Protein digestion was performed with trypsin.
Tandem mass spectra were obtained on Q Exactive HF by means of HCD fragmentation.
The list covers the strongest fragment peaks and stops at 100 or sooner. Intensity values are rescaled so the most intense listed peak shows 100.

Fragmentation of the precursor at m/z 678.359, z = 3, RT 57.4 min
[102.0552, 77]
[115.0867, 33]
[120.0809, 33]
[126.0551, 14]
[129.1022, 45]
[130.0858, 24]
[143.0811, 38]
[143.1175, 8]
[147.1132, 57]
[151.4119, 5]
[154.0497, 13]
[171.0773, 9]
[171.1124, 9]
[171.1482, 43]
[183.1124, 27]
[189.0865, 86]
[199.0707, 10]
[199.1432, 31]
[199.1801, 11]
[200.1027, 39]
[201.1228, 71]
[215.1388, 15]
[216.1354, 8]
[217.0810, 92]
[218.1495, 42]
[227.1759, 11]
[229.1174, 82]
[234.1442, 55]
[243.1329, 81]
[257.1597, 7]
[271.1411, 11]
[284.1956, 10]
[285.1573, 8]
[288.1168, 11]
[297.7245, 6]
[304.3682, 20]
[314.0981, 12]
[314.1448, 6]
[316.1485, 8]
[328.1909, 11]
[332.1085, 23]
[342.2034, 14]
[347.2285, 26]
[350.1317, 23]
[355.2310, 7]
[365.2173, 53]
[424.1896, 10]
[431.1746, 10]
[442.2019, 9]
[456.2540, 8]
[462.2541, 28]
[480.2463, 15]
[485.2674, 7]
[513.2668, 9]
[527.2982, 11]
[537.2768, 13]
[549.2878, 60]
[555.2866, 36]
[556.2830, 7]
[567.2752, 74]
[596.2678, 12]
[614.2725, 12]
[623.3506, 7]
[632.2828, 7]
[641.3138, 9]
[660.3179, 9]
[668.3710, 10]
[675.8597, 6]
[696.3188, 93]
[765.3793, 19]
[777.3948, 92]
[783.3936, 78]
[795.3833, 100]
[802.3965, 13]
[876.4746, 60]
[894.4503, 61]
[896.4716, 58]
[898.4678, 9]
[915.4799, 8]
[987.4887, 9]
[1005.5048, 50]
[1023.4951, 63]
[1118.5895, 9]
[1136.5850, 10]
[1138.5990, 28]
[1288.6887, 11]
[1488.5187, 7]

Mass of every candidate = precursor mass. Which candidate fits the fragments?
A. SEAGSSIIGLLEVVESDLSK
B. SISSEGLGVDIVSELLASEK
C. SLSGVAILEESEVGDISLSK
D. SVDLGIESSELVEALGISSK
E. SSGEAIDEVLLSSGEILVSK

Best fit: A
The matched b and y ions number 15 for A, 3 for B, 4 for C, 2 for D and 2 for E.

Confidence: 0.99
Ion assignments:
147.1132,y1
234.1442,y2
347.2285,y3
462.2541,y4
549.2878,y5
777.3948,y7
876.4746,y8
1005.5048,y9
1118.5895,y10
1288.6887,y12
217.0810,b2
288.1168,b3
632.2828,b7
802.3965,b9
915.4799,b10
129.1022,y1-H2O
130.0858,y1-NH3
216.1354,y2-H2O
660.3179,y6-H2O
987.4887,y9-H2O
199.0707,b2-H2O
614.2725,b7-H2O
189.0865,a2
284.1956,int. IIG
314.0981,int. ESD-H2O
316.1485,int. VES
332.1085,int. ESD
342.2034,int. LEV
431.1746,int. VESD
102.0552,E immonium